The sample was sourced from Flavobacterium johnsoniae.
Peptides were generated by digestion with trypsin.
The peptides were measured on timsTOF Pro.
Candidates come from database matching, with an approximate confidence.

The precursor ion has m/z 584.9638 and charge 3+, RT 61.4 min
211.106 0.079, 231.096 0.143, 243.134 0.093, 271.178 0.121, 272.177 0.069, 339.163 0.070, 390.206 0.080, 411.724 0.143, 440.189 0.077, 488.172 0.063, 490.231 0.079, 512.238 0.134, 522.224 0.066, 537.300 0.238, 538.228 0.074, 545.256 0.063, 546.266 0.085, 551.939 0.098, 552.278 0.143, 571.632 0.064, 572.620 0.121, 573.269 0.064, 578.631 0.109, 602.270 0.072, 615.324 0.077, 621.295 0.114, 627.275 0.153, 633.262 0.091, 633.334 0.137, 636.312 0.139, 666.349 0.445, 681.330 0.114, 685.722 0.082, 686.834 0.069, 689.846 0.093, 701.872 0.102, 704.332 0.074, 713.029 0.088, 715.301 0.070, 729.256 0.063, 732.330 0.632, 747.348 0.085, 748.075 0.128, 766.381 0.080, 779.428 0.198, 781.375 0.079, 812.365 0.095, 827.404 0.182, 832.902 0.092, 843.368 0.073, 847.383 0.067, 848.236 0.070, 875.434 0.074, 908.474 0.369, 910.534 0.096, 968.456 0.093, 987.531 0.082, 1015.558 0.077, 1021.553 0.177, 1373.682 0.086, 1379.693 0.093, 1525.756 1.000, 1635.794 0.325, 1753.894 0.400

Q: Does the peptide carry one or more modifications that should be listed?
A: No modification to report.

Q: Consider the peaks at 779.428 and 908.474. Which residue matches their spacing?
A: The difference is 129.046, which corresponds to glutamate (E), residue mass 129.043.

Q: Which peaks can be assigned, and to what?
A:
* 537.30 = y4
* 666.35 = y5
* 779.43 = y6
* 908.47 = y7
* 1021.55 = y8
* 689.85 = y11^2
* 1525.76 = y12
* 827.40 = y13^2
* 551.94 = y13^3
* 490.23 = b4
* 732.33 = b6
* 681.33 = y11-NH3^2
* 1635.79 = y13-H2O
* 211.11 = b2-NH3
* 715.30 = b6-NH3
* 704.33 = a6
* 243.13 = int(IE)
* 552.28 = y13^3 isotope

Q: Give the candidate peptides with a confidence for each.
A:
  VQFDNQIEIEFDKK | 99%